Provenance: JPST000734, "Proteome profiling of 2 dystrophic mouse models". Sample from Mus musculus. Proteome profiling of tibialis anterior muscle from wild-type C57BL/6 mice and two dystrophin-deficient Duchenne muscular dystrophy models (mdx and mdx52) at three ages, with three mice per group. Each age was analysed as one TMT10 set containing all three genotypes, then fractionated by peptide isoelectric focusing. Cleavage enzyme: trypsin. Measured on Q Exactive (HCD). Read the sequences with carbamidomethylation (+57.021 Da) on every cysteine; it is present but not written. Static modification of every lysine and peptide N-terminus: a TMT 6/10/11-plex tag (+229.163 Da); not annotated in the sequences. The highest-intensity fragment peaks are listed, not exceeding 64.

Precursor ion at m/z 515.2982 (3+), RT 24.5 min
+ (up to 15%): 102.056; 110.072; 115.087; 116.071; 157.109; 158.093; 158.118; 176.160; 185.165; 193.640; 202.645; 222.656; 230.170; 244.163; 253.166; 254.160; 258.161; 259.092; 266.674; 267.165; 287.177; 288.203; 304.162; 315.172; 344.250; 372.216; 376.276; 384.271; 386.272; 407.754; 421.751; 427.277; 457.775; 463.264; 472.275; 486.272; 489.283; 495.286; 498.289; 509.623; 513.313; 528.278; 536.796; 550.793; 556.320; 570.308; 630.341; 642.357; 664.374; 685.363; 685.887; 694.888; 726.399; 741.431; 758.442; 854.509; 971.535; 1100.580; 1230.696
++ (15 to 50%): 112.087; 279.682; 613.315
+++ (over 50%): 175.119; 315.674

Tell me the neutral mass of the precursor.
Applying (m/z − 1.00728) × 3 yields 1542.873 Da.

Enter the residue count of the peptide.
Length: 10 residues.

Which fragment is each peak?
175.119 y1+ +R; 222.656 y3++ +IR; 287.177 y4++ +E; 457.775 y7++ +LVE; 386.272 b1+ +R; 193.640 b1++; 258.161 b2++ +E; 630.341 b3+ +D; 315.674 b3++; 372.216 b4++ +L; 421.751 b5++ +V; 971.535 b6+ +E; 486.272 b6++; 1100.580 b7+ +E; 550.793 b7++; 157.109 y1-H2O+; 158.093 y1-NH3+; 427.277 y3-NH3+; 556.320 y4-NH3+; 685.363 y5-NH3+; 498.289 b2-NH3+; 613.315 b3-NH3+; 726.399 b4-NH3+; 509.623 p-NH3+++; 259.092 EE internal; 528.278 EEIR internal; 102.056 immonium E; 112.087 immonium R-NH3; 230.170 whole tag

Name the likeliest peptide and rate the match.
- REDLVEEIRR	99%

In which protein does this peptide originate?
Histidine--tRNA ligase, cytoplasmic (Hars1, Q61035), residues 491 to 500; it is shared, with other genes numbering 1.

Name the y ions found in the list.
y1, y3, y4 and y7.